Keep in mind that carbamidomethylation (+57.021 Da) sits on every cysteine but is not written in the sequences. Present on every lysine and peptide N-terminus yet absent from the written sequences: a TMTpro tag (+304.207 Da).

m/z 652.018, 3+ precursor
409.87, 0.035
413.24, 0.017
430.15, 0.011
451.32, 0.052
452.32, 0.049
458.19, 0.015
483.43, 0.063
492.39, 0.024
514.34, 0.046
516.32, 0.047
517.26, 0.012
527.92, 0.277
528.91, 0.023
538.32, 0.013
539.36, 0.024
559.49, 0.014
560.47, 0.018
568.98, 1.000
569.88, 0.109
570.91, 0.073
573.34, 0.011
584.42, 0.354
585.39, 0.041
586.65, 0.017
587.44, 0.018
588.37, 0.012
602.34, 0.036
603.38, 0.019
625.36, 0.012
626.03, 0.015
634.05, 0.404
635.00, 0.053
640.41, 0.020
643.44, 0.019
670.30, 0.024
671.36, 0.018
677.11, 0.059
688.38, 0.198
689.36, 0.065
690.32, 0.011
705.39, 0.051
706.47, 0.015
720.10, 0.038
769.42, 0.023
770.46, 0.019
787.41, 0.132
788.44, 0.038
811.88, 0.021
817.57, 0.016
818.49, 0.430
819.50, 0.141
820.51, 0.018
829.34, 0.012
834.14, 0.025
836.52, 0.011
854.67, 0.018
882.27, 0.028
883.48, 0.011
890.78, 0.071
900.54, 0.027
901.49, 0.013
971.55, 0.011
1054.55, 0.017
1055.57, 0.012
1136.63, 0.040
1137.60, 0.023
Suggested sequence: AMELSFALVN[Deamidated]GNNIR (0.95)
PTMs: deamidation on N10 | Calculated monoisotopic mass: 1953.0314 Da | Bonds covered: 5 of 14 | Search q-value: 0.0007 | Neutral mass: 1953.032 Da
Assigned peaks:
516.32: y4
688.38: y6
787.41: y7
900.54: y8
527.92: b7(2+)
584.42: b8(2+)
634.05: b9(2+)
720.10: b11(2+)
834.14: b13(2+)
670.30: y6-18
818.49: b5-18
517.26: y4 isotope
689.36: y6 isotope
788.44: y7 isotope
819.50: b5-18 isotope
901.49: y8 isotope

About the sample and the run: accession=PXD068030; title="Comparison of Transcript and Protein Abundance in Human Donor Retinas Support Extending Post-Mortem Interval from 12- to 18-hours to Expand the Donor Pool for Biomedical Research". The sample derives from Homo sapiens. The sample: material: retina (macular punch inferior to fovea); mixed in multiplex: post-mortem interval 12 h and 18 h, 7 donors; fraction: high pH fraction 29% acetonitrile. The sample was digested using trypsin. Acquisition: CID on Orbitrap Eclipse. MS2 resolution: low (0.5 m/z tolerance).